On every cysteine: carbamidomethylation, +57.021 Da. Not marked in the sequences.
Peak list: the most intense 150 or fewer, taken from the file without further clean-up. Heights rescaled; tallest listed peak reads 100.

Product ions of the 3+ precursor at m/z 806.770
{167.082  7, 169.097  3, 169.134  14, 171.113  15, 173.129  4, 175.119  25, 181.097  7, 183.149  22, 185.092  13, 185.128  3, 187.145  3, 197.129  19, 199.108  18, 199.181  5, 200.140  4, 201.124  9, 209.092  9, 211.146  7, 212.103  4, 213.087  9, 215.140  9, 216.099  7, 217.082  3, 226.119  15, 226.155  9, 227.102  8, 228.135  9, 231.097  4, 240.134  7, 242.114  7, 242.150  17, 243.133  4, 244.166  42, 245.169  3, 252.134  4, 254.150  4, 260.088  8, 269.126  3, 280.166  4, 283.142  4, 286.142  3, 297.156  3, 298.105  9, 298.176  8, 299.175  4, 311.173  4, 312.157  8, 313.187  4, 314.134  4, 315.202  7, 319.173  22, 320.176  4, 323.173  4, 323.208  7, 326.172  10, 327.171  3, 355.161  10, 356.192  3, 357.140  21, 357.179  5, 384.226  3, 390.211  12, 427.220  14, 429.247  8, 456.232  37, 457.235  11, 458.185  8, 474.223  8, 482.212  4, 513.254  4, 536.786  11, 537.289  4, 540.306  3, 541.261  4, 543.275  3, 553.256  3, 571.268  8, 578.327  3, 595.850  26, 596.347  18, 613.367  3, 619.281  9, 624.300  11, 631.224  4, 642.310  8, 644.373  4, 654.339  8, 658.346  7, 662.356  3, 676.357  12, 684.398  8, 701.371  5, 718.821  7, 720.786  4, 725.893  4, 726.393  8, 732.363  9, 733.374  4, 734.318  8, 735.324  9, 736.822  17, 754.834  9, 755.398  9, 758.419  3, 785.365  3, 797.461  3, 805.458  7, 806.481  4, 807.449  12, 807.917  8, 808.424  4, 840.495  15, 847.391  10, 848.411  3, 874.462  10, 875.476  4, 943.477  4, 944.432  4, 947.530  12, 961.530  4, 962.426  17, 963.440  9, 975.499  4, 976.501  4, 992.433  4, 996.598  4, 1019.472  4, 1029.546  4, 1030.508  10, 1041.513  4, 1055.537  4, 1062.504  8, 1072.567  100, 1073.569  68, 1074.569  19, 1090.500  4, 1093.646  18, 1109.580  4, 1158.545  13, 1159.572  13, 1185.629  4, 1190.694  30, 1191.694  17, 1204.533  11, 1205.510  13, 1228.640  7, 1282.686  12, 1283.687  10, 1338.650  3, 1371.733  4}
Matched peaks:
- 244.17: y2
- 315.20: y3
- 613.37: y7
- 684.40: y8
- 840.50: y10
- 996.60: y12
- 1093.65: y13
- 1190.69: y14
- 595.85: y14²⁺
- 199.11: b2
- 286.14: b3
- 458.19: b5
- 571.27: b6
- 642.31: b7
- 755.40: b8
- 226.16: y2-H2O
- 298.18: y3-NH3
- 1029.55: y22-H2O²⁺
- 181.10: b2-H2O
- 553.26: b6-H2O
- 624.30: b7-H2O
- 654.34: b13-H2O²⁺
- 171.11: a2
- 543.28: a6
- 228.14: int. GVA
- 240.13: int. AAP
- 242.11: int. PSG
- 242.15: int. VAA
- 252.13: int. PPG
- 254.15: int. PGV
- 260.09: int. SGD
- 311.17: int. PGVG
- 313.19: int. GVGV
- 357.14: int. PSGD
- 357.18: int. GDLA
- 474.22: int. TEKD
- 541.26: int. PSGDLA
- 245.17: y2 iso1
- 596.35: y14²⁺ iso1
- 1191.69: y14 iso1
Leading candidate: TPSGDLAITEKDPPGVGVAGVAAAPK
Certainty: 90%
Competing matches: -
Mods: none; Molecular formula: C106H176N28O36; Share of listed intensity explained: 30%; Backbone bonds with an ion: 14 of 25; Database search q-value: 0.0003; From protein: Tyrosine-protein kinase ABL2 (ABL2, P42684); Position in protein: 864-889; Neutral mass: 2417.288 Da

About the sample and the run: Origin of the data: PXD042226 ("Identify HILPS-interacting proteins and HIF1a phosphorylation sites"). The sample was sourced from Homo sapiens. Experimental condition: material: in vitro kinase reaction (recombinant GST-HIF1a); treatment: kinase: PLK1 T210D (active). Protein cleavage by trypsin. The peptide ions were fragmented by HCD; the mass spectrometer was Q Exactive.